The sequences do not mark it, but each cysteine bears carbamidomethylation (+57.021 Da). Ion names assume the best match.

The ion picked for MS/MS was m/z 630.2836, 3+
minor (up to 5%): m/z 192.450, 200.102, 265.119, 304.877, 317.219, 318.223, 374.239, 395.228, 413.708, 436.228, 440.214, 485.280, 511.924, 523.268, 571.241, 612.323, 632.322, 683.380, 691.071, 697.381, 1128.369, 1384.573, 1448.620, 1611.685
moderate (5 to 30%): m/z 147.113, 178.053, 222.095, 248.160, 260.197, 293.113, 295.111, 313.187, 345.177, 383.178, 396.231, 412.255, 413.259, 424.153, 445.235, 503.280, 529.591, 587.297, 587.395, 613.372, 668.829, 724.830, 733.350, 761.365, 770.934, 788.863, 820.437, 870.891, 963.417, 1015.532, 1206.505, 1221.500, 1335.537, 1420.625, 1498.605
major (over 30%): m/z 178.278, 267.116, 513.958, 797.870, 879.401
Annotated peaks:
mz,ion
147.113,y1
260.197,y2
374.239,y3
503.280,y4
632.322,y5
761.365,y6
523.268,y8^2+
587.297,y9^2+
668.829,y10^2+
733.350,y11^2+
797.870,y12^2+
879.401,y13^2+
295.111,b2
424.153,b3
724.830,y11-NH3^2+
788.863,y12-H2O^2+
870.891,y13-NH3^2+
267.116,a2
265.119,int YE-CO
293.113,int YE
Proposed sequence: MYEEYQRQEEENIK [confident]
Modified residues: none; Chemical formula: C80H121N21O30S; Calculated mass: 1887.8309 Da; Precursor error: -1.0 ppm; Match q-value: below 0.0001; Neutral mass: 1887.829 Da

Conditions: Species listed for the study: Homo sapiens and Mus musculus. The sample: genotype: JMJD5 catalytically dead mutant. The protease here was trypsin. Recorded with HCD fragmentation (instrument: Orbitrap Fusion Lumos).